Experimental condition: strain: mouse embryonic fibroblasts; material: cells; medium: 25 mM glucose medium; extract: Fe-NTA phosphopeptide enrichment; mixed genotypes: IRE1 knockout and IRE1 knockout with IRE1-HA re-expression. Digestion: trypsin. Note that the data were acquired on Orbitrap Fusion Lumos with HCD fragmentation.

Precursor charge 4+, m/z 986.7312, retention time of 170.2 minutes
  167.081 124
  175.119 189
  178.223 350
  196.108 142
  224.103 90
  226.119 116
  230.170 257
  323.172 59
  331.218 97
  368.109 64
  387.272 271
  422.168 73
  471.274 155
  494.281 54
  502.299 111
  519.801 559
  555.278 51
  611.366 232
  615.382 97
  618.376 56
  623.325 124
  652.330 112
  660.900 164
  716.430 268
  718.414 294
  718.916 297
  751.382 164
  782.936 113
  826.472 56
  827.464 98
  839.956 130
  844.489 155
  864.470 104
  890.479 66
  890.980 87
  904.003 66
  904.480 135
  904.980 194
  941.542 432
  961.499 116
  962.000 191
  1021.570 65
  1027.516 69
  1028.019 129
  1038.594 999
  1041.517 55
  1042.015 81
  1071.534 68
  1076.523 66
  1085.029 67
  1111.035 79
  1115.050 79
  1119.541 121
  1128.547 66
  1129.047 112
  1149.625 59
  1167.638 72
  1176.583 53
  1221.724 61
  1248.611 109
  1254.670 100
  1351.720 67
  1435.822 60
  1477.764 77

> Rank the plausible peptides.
{"(+229.16)-TYEQIK(+229.16)VDENENC(+57.02)SSLGS(+79.97)PSEPPQTLDLVR": 0.90, "(+229.16)-TYEQIK(+229.16)VDENENC(+57.02)SS(+79.97)LGSPSEPPQTLDLVR": 0.05}
These differ only in where the modification sits.

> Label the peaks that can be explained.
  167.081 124 unassigned
  175.119 189 y1
  178.223 350 unassigned
  196.108 142 unassigned
  224.103 90 unassigned
  226.119 116 int PQ
  230.170 257 whole tag
  323.172 59 int PPQ
  331.218 97 b1
  368.109 64 unassigned
  387.272 271 y3
  422.168 73 unassigned
  471.274 155 y8++
  494.281 54 b2
  502.299 111 y4
  519.801 559 y9++
  555.278 51 int PQTLD
  611.366 232 b6++
  615.382 97 y5
  618.376 56 unassigned
  623.325 124 b3
  652.330 112 int PPQTLD
  660.900 164 b7++
  716.430 268 y6
  718.414 294 b8++
  718.916 297 b8++ isotope
  751.382 164 b4
  782.936 113 b9++
  826.472 56 y7-H2O
  827.464 98 y7-NH3
  839.956 130 b10++
  844.489 155 y7
  864.470 104 b5
  890.479 66 unassigned
  890.980 87 unassigned
  904.003 66 unassigned
  904.480 135 b11++
  904.980 194 b11++ isotope
  941.542 432 y8
  961.499 116 b12++
  962.000 191 b12++ isotope
  1021.570 65 y9-NH3
  1027.516 69 unassigned
  1028.019 129 unassigned
  1038.594 999 y9
  1041.517 55 b13++
  1042.015 81 b13++ isotope
  1071.534 68 unassigned
  1076.523 66 b14-NH3++
  1085.029 67 b14++
  1111.035 79 unassigned
  1115.050 79 unassigned
  1119.541 121 b15-H2O++
  1128.547 66 b15++
  1129.047 112 b15++ isotope
  1149.625 59 y10-H2O
  1167.638 72 y10
  1176.583 53 b16-NH3++
  1221.724 61 b6
  1248.611 109 unassigned
  1254.670 100 y11
  1351.720 67 y12
  1435.822 60 b8
  1477.764 77 y14-H3PO4